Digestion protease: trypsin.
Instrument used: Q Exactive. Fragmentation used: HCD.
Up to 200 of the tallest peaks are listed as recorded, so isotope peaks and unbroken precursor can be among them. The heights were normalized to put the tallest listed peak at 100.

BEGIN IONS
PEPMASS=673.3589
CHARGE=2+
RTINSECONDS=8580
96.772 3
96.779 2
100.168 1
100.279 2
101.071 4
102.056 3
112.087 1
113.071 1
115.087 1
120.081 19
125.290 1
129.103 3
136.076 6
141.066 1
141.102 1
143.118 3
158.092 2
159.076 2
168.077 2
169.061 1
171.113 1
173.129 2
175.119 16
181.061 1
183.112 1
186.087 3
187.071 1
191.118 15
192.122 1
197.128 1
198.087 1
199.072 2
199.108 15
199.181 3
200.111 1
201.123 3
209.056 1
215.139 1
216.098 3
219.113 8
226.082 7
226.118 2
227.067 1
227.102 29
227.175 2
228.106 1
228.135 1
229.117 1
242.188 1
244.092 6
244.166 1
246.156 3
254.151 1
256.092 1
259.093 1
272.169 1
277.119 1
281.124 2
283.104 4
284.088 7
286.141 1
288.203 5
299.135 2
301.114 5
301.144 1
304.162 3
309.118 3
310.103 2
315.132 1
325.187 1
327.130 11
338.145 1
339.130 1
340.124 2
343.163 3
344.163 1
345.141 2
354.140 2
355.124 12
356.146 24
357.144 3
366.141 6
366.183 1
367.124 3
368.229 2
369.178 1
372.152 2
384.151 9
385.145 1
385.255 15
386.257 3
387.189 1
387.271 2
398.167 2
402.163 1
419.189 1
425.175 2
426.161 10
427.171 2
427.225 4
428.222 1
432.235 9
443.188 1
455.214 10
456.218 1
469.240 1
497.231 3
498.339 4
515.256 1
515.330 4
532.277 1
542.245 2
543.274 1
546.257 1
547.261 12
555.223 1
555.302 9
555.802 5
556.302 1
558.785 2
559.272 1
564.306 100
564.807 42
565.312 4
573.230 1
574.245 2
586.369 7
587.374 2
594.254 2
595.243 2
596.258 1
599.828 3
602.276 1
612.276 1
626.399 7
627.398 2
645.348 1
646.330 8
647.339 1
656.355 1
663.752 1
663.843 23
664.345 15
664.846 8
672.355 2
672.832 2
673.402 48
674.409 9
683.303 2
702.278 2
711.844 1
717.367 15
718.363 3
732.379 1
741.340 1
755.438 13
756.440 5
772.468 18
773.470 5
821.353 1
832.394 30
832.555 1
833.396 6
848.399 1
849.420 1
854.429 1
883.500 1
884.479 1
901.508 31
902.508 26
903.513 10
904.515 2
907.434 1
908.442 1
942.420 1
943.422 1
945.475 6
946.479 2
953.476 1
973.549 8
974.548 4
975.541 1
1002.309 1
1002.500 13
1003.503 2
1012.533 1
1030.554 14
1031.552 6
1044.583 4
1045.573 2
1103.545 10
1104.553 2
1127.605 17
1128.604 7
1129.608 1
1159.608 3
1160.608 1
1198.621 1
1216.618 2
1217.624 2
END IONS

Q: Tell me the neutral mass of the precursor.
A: 1344.703 Da, found by subtracting 1.00728 from the m/z and multiplying the difference by 2.

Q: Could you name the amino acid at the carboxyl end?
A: R, that is, arginine.

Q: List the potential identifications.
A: FAPEEVSAQVLR, high

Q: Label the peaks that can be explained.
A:
mz,ion
101.071,imm(Q)
102.056,imm(E)
112.087,imm(R-NH3)
120.081,imm(F)
141.066,internal SA-H2O
158.092,y1-NH3
159.076,internal SA
175.119,y1
191.118,a2
192.122,a2 13C
199.108,internal PE-CO
200.111,internal PE-CO 13C
201.123,internal EV-CO
219.113,b2
227.102,internal PE
228.106,internal PE 13C
228.135,internal QV
229.117,internal EV
259.093,internal EE
288.203,y2
356.146,internal PEE
387.189,internal EVSA
387.271,y3
455.214,internal PEEV
456.218,internal PEEV 13C
515.330,y4
542.245,internal PEEVS
546.257,a5
555.302,y10-H2O++
555.802,y10-H2O++ 13C
556.302,y10-H2O++ 13C2
564.306,y10++
564.807,y10++ 13C
565.312,y10++ 13C2
574.245,b5
586.369,y5
587.374,y5 13C
599.828,y11++
755.438,y7-NH3
756.440,y7-NH3 13C
772.468,y7
773.470,y7 13C
883.500,y8-H2O
884.479,y8-NH3
901.508,y8
902.508,y8 13C
903.513,y8 13C2
904.515,y8 13C3
942.420,b9-NH3
943.422,b9-NH3 13C
1012.533,y9-H2O
1030.554,y9
1031.552,y9 13C
1127.605,y10
1128.604,y10 13C
1129.608,y10 13C2

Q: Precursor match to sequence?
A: The m/z should be 673.3592 in theory, so the error is -0.4 ppm.

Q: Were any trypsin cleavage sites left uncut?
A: Zero missed sites.

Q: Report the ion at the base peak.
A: m/z 564.306 corresponds to y10++, i.e. the last 10 residues (PEEVSAQVLR), charge 2+.